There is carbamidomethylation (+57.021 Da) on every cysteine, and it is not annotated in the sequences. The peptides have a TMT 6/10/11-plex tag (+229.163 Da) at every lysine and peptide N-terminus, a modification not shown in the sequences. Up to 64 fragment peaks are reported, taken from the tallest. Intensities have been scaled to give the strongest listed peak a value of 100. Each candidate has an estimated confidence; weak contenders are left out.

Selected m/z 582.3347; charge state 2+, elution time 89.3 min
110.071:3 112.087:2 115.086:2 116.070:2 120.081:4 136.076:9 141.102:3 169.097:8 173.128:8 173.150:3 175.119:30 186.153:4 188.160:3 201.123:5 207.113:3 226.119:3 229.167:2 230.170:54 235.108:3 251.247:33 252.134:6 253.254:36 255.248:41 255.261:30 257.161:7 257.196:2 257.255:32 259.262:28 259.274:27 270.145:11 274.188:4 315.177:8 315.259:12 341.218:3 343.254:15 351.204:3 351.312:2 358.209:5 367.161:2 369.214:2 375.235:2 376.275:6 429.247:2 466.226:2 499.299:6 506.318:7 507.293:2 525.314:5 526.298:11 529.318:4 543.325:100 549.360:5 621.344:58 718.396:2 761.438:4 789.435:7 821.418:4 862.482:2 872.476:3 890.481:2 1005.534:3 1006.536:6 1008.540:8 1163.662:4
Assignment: IYDPATVR 99%
Elemental formula: C50[13C]4H87N12[15N]O15 | Monoisotopic mass: 1162.6549 Da | Mass error: -0.1 ppm | Measured neutral mass: 1162.655 Da
Peak labels: imm R-NH3 at 112.087, imm Y at 136.076, y(1) at 175.119, tag ion at 230.170, int. PAT-H2O at 252.134, y(2)-NH3 at 257.161, int. PAT at 270.145, y(2) at 274.188, a(1) at 315.259, b(1) at 343.254, y(3)-NH3 at 358.209, int. PATV at 369.214, y(3) at 375.235, y(4)-NH3 at 429.247, b(2) at 506.318, y(5)-H2O at 525.314, y(5)-NH3 at 526.298, y(5) at 543.325, b(3) at 621.344, b(4) at 718.396, a(5) at 761.438, b(5) at 789.435, y(7) at 821.418, a(6) at 862.482, b(6)-H2O at 872.476, b(6) at 890.481, parent at 1163.662

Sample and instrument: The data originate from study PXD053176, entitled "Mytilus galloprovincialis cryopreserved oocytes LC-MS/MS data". Organism(s): Mytilus galloprovincialis. Sample conditions: material: oocytes; multiplexed conditions: seawater control, DMSO 1.5 M, ethylene glycol 1.5 M, each cryoprotectant with flash freezing or monitored slow freezing; fraction: 3. Protease: trypsin. Measured on LTQ Orbitrap Elite.